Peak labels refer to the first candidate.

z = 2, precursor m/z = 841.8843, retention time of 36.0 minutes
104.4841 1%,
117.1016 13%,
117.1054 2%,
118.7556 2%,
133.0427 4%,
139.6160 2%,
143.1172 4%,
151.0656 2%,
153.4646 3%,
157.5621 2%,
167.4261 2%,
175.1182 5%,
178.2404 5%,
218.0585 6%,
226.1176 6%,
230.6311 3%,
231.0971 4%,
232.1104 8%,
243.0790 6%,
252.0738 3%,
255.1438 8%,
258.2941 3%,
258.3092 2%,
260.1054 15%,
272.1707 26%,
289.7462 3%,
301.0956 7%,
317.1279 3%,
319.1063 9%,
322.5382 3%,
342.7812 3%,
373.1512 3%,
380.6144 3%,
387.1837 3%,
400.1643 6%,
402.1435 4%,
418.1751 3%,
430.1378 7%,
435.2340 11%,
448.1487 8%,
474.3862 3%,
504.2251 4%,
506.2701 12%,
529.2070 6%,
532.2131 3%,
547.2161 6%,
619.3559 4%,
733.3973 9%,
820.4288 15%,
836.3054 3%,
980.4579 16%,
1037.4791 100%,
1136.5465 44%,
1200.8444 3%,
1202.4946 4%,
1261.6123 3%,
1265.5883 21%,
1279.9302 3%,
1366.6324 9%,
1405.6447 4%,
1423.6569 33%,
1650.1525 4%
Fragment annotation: y1+ +R = 175.1182, y2+ +P = 272.1707, y3+ +Y = 435.2340, y4+ +A = 506.2701, y5+ +I = 619.3559, y6+ +N = 733.3973, y7+ +S = 820.4288, y8+ +C(cam) = 980.4579, y9+ +G = 1037.4791, y10+ +V = 1136.5465, y11+ +E = 1265.5883, y12+ +T = 1366.6324, y13+ +G = 1423.6569, b2+ +VC(cam) = 260.1054, b3+ +G = 317.1279, b4+ +T = 418.1751, b5+ +E = 547.2161, y2-NH3+ = 255.1438, y13-H2O+ = 1405.6447, b4-H2O+ = 400.1643, b5-H2O+ = 529.2070, a2+ = 232.1104, internal C(cam)G = 218.0585, internal TE = 231.0971, internal C(cam)GT-H2O = 301.0956, internal C(cam)GT = 319.1063, internal GTEV = 387.1837, internal C(cam)GTE = 448.1487, imm C(cam) = 133.0427
Possible peptides: {"VC(cam)GTEVGC(cam)SNIAYPR": 0.99}
Precursor mass error: -0.7 ppm; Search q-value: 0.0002; Species: Felis catus; Precursor neutral mass: 1681.754 Da

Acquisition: This sample is of Felis catus origin. The sample: material: kidney cortex. Enzyme: trypsin. Analysis was carried out on Orbitrap Fusion Lumos.